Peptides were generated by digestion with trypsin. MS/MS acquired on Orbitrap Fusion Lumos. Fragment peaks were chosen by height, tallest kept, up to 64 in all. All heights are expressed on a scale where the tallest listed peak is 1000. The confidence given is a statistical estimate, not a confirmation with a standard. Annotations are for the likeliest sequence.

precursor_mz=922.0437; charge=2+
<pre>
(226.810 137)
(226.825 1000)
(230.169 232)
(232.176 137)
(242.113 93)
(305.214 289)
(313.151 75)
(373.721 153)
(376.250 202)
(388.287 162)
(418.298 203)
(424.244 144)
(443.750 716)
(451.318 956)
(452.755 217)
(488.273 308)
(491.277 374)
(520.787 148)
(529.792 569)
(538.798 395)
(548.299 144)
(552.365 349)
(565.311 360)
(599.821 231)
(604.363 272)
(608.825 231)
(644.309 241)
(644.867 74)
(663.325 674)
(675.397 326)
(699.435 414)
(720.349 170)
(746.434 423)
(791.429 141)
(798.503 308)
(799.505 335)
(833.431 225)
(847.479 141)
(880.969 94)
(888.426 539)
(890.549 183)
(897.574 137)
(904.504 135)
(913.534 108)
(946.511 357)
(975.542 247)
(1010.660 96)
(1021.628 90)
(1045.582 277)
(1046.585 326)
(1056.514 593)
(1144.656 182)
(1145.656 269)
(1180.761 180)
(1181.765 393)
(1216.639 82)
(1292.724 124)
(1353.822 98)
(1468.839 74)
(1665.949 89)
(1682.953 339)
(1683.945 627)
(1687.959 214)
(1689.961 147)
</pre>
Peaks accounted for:
451.318 y1
663.325 b4
699.435 y3
491.277 b2
946.511 b7
552.365 y2
1046.585 b8 M+1
798.503 y4
305.214 intact tag
1045.582 b8
833.431 b6
376.250 b1
1144.656 b9
1180.761 y8
720.349 b5
548.299 b3
897.574 y5
913.534 p-NH3^2
1010.660 y6
Candidate: [TMTpro]-ADGN[Deamidated]GLLVVFTK[TMTpro] (99%)
Mods: a TMTpro tag on the N-terminus, deamidation on N4 and a TMTpro tag on K12
Theoretical neutral mass: 1842.0748 Da
Error: -1.1 ppm
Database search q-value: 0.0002
Source protein: Uncharacterized protein (Bd3499, Q6MHP1)
Position in protein: 46-57
Taxon: Bdellovibrio bacteriovorus
Neutral mass: 1842.073 Da
Order not shown by the fragments: none